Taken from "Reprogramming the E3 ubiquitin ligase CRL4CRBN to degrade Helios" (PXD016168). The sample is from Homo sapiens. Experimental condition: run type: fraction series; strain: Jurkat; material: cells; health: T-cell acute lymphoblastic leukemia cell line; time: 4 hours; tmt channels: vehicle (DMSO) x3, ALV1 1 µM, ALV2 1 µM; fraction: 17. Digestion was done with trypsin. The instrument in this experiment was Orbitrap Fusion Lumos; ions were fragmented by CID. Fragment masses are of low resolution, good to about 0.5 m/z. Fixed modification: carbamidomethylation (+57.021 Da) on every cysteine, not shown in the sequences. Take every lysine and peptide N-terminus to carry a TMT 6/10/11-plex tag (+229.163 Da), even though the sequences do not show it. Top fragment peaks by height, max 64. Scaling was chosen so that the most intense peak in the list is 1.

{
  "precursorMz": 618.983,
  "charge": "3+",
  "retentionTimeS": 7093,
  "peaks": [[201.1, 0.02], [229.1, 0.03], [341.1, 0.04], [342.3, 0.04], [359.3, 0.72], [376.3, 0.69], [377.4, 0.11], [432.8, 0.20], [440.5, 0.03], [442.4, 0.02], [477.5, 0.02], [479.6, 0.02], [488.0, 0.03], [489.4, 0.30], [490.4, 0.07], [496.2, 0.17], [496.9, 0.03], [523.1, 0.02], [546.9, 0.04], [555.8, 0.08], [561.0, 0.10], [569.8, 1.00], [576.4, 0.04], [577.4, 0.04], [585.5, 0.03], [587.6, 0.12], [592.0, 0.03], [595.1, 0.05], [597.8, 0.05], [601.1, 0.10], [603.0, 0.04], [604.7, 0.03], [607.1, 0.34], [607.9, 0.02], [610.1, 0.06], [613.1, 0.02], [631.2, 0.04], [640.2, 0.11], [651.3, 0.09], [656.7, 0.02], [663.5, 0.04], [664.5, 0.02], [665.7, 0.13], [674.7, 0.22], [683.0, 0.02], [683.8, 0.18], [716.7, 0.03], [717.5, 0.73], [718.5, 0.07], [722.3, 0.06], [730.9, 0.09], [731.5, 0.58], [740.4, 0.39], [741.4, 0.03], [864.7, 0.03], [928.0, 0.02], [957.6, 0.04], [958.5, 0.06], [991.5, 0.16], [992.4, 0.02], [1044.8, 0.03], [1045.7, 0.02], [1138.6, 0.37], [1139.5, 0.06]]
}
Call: CTCPDQFPMIK
Confidence in the match: 0.99
PTMs: only the fixed ones | Elemental formula: C75[13C]8H133N17[15N]2O22S3 | Explained intensity: 73% | Protein: GAS2-like protein 1 (GAS2L1, Q99501) | Residues: 219-229 | Protein's organism: Homo sapiens | Observed mass: 1853.927 Da | Stretches of unproven order: C1-T2, P4-D5, P8-M9
Peaks accounted for: y4 2+ or y1-NH3 (359.3) | y1 (376.3) | y1 13C (377.4) | y5 2+ (432.8) | y2 (489.4) | y2 13C (490.4) | b6 2+ (496.2) | y6 2+ (496.9) | b7-H2O 2+ (561.0) | b7 2+ (569.8) | y8 2+ (603.0) | b3 (651.3) | y9 2+ (683.0) | b9 2+ (683.8) | y4 (717.5) | y4 13C (718.5) | b10-H2O 2+ (731.5) | b10 2+ (740.4) | y5 (864.7) | b6 (991.5) | b6 13C (992.4) | b7 (1138.6) | b7 13C (1139.5)